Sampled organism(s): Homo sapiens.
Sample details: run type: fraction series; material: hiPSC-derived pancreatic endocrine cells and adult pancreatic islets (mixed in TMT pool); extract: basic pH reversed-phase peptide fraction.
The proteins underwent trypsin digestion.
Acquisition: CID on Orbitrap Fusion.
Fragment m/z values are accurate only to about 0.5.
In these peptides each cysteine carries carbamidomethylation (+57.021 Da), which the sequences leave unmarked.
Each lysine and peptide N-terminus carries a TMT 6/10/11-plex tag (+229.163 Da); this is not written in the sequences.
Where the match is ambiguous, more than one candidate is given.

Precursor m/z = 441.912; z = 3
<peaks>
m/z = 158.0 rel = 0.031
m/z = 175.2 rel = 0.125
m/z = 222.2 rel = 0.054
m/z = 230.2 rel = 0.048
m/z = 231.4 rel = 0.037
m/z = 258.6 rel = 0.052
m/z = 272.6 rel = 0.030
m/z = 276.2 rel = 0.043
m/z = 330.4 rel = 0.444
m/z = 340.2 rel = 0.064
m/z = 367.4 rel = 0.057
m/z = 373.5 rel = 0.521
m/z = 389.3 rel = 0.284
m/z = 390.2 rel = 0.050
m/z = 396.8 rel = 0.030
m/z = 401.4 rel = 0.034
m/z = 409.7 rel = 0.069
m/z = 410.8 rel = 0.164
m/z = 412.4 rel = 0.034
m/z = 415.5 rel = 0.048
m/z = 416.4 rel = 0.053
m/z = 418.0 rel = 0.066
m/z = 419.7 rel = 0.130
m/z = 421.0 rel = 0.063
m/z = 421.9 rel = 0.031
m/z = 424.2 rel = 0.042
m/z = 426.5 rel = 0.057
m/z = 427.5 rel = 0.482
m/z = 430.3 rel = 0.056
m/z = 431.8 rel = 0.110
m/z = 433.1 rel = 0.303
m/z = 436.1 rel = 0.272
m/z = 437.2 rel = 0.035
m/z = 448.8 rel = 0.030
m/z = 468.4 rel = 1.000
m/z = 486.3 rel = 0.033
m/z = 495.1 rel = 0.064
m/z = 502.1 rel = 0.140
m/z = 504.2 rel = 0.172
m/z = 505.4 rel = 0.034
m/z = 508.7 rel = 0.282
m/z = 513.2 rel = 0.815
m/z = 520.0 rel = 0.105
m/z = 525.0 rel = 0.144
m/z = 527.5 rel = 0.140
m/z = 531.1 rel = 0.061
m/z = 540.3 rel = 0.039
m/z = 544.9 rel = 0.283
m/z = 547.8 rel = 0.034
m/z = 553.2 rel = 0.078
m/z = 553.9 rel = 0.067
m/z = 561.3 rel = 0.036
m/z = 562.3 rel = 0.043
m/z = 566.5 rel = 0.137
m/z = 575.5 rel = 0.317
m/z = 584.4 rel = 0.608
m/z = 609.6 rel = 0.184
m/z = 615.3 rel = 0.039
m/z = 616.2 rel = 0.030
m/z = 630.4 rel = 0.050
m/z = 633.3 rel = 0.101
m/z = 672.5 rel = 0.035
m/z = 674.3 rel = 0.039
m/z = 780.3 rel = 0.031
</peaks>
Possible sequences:
1) GRTFEDITR (0.99)
PTMs: only the fixed ones
Chemical formula: C54[13C]4H95N16[15N]O18
Theoretical neutral mass: 1322.7146 Da
Share of listed intensity explained: 32%
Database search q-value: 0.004
Interpreted peaks: y1 (175.2), y2 (276.2), y3 (389.3), y3 isotope (390.2), b5^2+ (410.8), prec-H2O^3+ (436.1), b6^2+ (468.4), y4 (504.2), y4 isotope (505.4), b7^2+ (525.0), b8-H2O^2+ (566.5), b8^2+ (575.5), y5 (633.3), y6 (780.3)